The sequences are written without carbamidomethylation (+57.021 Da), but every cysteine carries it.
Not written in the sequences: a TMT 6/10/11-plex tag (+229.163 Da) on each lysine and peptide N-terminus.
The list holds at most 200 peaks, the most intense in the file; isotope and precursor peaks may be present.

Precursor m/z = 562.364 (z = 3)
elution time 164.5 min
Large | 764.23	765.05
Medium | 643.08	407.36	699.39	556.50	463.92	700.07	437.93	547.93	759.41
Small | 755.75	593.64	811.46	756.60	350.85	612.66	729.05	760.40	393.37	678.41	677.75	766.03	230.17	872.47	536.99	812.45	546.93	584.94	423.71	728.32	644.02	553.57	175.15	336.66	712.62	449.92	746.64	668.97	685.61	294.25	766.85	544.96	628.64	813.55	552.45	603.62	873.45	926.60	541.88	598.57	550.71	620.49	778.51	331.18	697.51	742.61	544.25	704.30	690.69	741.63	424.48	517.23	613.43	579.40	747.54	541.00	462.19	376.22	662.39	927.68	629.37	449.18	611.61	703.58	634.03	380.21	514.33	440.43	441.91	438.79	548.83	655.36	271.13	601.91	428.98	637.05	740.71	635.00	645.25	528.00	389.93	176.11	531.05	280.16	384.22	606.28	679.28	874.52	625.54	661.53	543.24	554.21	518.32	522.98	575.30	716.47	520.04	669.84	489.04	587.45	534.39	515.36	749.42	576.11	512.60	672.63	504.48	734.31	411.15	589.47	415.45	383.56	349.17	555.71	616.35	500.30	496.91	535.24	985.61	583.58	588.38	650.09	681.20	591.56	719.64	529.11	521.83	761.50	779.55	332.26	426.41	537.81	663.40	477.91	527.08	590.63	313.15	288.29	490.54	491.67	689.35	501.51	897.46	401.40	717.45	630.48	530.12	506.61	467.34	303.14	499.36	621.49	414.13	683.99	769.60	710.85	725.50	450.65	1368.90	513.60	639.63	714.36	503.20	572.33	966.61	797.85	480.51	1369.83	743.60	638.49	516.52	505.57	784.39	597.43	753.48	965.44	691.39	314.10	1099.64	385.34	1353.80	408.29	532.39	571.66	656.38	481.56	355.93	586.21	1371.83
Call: TWKPTLVILR
Confidence: 75%
Close rivals: AAQSLLNKLIR - 15%
Observed mass: 1684.070 Da
Annotation under the best match: {"175.15": "y1", "331.18": "b1", "437.93": "b3++", "517.23": "b2", "536.99": "b5++", "556.50": "parent-H2O+++", "593.64": "b6++", "643.08": "b7++", "678.41": "y9++", "699.39": "b8++", "755.75": "b9++", "811.46": "y7", "812.45": "y7 isotope"}

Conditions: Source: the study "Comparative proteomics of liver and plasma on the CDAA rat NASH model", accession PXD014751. Material from Rattus norvegicus was analysed. Conditions of this sample: strain: Han Wistar (RjHan:WI); time: 12 weeks on diet; diet: CDAA and CSAA animals mixed in one TMT plex. The digest was prepared with trypsin. Note that the data were acquired on Orbitrap Fusion Lumos with CID fragmentation. Expect fragment mass errors of up to 0.5 m/z.